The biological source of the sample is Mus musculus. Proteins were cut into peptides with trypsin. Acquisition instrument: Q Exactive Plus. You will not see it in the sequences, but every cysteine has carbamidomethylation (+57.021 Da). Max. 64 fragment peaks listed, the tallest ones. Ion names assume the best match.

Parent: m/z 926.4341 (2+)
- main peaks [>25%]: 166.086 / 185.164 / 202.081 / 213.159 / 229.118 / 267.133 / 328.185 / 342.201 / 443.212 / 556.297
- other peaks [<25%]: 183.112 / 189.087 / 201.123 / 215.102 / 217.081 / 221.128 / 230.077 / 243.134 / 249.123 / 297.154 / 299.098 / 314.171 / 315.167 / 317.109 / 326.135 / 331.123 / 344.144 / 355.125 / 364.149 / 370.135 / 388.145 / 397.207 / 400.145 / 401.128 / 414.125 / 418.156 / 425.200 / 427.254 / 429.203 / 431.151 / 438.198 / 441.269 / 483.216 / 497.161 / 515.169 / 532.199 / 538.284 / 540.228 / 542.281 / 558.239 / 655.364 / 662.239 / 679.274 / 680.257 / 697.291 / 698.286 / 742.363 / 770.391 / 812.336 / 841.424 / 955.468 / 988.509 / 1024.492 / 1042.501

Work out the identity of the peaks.
y1: 166.086
y2: 267.133
b2: 213.159
b3: 342.201
b4: 441.269
b5: 556.297
b6: 655.364
b7: 770.391
b8: 841.424
b9: 955.468
b10: 1042.501
y2-18: 249.123
y3-18: 364.149
b5-18: 538.284
b10-18: 1024.492
a2: 185.164
int SL-18: 183.112
int DT-28: 189.087
int SL: 201.123
int NS: 202.081
int VD: 215.102
int DT: 217.081
int VE: 229.118
int ND: 230.077
int NSL-18: 297.154
int SND-18: 299.098
int VDV: 314.171
int NSL: 315.167
int SND: 317.109
int EVD-18: 326.135
int VEV: 328.185
int NDT: 331.123
int EVD: 344.144
int DANS: 388.145
int SNDT: 418.156
int NSND: 431.151
int VEVD: 443.212

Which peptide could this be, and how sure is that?
IVEVDVDANSLNSNDTF
Match probability: 99%

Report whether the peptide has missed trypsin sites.
No site was missed.

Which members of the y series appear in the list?
y1 and y2.

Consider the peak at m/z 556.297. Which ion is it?
The peak at m/z 556.297 belongs to b5, i.e. the first 5 residues (IVEVD), charge 1+.

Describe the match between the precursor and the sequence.
Using the theoretical m/z of 926.4340, one obtains an error of +0.1 ppm.